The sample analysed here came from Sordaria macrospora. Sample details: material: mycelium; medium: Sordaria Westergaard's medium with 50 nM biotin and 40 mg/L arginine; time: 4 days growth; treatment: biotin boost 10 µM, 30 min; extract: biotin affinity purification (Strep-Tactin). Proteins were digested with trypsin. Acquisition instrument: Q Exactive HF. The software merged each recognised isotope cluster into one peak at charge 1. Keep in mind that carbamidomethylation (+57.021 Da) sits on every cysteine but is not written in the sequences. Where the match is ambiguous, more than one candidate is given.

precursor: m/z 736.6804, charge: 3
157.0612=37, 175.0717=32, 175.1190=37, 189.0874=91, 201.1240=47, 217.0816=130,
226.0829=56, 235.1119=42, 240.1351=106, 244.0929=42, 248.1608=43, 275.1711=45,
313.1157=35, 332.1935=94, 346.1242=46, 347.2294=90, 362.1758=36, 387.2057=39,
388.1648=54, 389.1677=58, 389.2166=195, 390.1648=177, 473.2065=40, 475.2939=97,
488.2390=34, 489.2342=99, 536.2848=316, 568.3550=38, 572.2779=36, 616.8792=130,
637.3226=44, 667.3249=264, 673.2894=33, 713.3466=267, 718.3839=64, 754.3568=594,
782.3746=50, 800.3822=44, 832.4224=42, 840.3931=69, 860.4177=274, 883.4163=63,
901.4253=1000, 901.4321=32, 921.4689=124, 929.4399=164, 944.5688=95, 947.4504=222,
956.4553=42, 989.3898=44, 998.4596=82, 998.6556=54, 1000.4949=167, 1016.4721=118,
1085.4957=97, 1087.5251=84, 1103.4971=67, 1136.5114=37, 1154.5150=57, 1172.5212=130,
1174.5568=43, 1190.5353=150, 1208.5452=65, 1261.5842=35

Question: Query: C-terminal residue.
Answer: That is lysine (K).

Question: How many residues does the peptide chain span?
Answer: The peptide has 22 residues.

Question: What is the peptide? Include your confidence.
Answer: SEEKPAAFSSSSVFSMFGGGAK
Confidence in the match: 0.99

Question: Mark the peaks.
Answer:
157.0612  internal-SS-H2O
175.0717  internal-SS
189.0874  a2
201.1240  y2-NH3
217.0816  b2
240.1351  internal-PAA
275.1711  y3
332.1935  y4
346.1242  b3
387.2057  internal-PAAF
389.2166  y5
536.2848  y6
667.3249  y7
713.3466  b7
754.3568  y8
832.4224  a8
860.4177  b8
883.4163  y9-H2O
901.4253  y9
929.4399  b9-H2O
947.4504  b9
1000.4949  y10
1016.4721  b10-H2O
1087.5251  y11
1103.4971  b11-H2O
1174.5568  y12
1190.5353  b12-H2O
1208.5452  b12
1261.5842  y13

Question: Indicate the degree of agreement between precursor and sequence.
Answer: theoretical_mz=736.6808; error=-0.5 ppm.